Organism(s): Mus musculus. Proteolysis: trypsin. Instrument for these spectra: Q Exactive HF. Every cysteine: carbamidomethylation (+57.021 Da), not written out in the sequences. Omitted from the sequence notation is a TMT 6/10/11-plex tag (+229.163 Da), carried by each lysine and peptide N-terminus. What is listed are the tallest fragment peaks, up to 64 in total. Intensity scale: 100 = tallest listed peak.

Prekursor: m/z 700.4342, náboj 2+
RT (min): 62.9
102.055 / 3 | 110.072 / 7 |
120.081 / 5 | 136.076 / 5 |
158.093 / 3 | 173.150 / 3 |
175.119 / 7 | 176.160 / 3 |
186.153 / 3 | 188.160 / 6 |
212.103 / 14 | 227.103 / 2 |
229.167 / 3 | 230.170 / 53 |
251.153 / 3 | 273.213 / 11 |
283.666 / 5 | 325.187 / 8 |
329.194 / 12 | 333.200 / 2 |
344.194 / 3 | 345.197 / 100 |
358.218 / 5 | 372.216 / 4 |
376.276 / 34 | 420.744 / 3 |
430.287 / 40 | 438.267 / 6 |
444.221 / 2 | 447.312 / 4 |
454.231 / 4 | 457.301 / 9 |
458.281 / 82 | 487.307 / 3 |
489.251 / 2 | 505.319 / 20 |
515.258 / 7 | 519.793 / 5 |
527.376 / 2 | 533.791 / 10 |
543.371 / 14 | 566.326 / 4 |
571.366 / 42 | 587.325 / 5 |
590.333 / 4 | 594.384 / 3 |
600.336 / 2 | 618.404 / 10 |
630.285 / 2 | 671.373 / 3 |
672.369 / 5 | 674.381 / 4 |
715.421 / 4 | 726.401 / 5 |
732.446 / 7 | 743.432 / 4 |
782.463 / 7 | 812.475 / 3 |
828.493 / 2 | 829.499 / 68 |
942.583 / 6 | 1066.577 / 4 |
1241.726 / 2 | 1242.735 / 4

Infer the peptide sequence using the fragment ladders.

Neutral precursor mass: 1398.854 Da, from m/z 700.4342 at charge 2+.

The y ions, taken from the C-terminus, build up from water plus a proton (19.018):
y1 376.276: +357.258 = K(+229.16)
y2 505.319: +129.043 = E
y3 618.404: +113.085 = L/I
y4 732.446: +114.042 = N
y5 829.499: +97.053 = P
y6 942.583: +113.084 = L/I
From the last y ion to the intact peptide (MH+): 457.28 = a gap consistent with D + L/I, or E + V, after taking off the terminal +229.16

From the N-terminus, the b series, with one proton (1.007) as its origin:
b1 345.197: +344.190 = D with the terminal +229.16
b2 458.281: +113.084 = L/I
b3 571.366: +113.085 = L/I
b5 782.463: +211.097 = a gap consistent with N + P
MH+ - H2O - last b ion: 599.39 = an unassigned stretch

Record: peptide DIIPNIEK, matched; mass 1398.849 Da, calculated. Caveat: nothing in these steps tells L from I.

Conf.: 0.99
Fragment annotation:
- 102.055: imm. E
- 212.103: int(PN)
- 230.170: intact tag
- 325.187: int(IPN)
- 345.197: b1
- 376.276: y1
- 430.287: a2
- 454.231: int(PNIE)
- 458.281: b2
- 487.307: y2-18
- 505.319: y2
- 543.371: a3
- 571.366: b3
- 618.404: y3
- 715.421: y4-17
- 732.446: y4
- 782.463: b5
- 812.475: y5-17
- 829.499: y5
- 942.583: y6